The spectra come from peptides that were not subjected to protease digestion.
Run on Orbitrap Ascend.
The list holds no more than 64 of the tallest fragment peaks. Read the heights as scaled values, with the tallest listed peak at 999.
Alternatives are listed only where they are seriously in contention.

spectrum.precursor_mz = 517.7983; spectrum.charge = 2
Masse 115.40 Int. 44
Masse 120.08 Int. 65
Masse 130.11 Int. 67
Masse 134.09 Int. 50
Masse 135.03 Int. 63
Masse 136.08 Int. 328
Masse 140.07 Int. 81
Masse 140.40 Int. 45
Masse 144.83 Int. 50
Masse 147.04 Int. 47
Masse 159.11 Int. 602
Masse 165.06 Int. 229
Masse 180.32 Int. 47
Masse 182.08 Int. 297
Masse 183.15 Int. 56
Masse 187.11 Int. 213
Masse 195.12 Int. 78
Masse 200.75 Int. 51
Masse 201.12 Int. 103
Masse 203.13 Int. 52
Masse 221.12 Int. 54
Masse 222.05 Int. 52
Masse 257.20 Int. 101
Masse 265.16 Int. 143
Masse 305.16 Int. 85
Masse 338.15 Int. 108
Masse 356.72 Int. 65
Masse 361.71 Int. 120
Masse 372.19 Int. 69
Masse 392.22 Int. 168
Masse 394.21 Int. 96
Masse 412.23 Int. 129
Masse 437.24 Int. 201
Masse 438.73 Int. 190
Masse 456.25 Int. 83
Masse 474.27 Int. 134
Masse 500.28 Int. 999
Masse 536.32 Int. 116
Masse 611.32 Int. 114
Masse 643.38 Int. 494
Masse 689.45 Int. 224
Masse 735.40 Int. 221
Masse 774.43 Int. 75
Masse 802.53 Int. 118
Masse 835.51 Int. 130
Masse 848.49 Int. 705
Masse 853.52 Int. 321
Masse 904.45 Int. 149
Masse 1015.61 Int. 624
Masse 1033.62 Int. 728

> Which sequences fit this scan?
{"SVIKNTPLY": 0.98}

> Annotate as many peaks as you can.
[(136.08, "imm Y"), (159.11, "a2+"), (182.08, "y1+"), (187.11, "b2+"), (361.71, "b7-H2O++"), (392.22, "y3+"), (643.38, "b6+"), (735.40, "y6+"), (835.51, "b8-H2O+"), (848.49, "y7+"), (853.52, "b8+")]

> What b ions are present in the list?
b2, b6 and b8.